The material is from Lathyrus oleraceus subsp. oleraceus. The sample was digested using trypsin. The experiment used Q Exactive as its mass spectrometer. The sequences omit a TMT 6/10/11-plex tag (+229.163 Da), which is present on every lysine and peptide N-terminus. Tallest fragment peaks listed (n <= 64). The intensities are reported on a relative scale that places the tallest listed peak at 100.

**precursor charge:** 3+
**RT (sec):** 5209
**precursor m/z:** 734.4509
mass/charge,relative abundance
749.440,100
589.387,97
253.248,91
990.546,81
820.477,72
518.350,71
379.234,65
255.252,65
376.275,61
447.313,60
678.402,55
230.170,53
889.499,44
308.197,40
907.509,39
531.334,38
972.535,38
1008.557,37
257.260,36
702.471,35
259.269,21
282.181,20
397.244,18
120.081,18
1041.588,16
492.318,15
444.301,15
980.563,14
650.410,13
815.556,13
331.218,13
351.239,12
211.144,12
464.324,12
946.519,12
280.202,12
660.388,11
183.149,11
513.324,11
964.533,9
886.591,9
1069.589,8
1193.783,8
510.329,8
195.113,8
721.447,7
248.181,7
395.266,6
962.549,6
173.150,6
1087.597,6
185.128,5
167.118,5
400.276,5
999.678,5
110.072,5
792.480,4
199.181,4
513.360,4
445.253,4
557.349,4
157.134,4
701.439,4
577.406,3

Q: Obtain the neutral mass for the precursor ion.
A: The value is 2200.331 Da, the product of (m/z − 1.00728) and 3.

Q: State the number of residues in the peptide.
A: Number of residues: 18.

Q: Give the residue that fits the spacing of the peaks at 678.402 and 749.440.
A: Gap: 71.038 | Match: alanine (A) | Residue mass: 71.037

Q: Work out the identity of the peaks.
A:
| m/z | ion |
|---|---|
| 120.081 | imm. F |
| 157.134 | internal LA-CO |
| 167.118 | internal PP-CO |
| 183.149 | internal PL-CO |
| 185.128 | internal LA |
| 195.113 | internal PP |
| 211.144 | internal PL |
| 230.170 | whole tag |
| 282.181 | internal PLA |
| 308.197 | internal PPL |
| 331.218 | b1 |
| 376.275 | y1 |
| 379.234 | internal PPLA |
| 395.266 | internal PLAL |
| 444.301 | b2 |
| 447.313 | y2 |
| 492.318 | internal PPLAL |
| 513.324 | b3-H2O |
| 518.350 | y3 |
| 531.334 | b3 |
| 589.387 | y4 |
| 650.410 | a4 |
| 660.388 | b4-H2O |
| 678.402 | b4 |
| 702.471 | y5 |
| 721.447 | a5 |
| 749.440 | b5 |
| 792.480 | a6 |
| 815.556 | y6 |
| 820.477 | b6 |
| 886.591 | y7 |
| 889.499 | b7-H2O |
| 907.509 | b7 |
| 980.563 | a8 |
| 990.546 | b8-H2O |
| 999.678 | y8 |
| 1008.557 | b8 |
| 1087.597 | b9-H2O |
| 1193.783 | y10 |

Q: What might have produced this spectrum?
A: TLSFAASTPPLALIAAAK
ID confidence: 99%
Alternatives: none in contention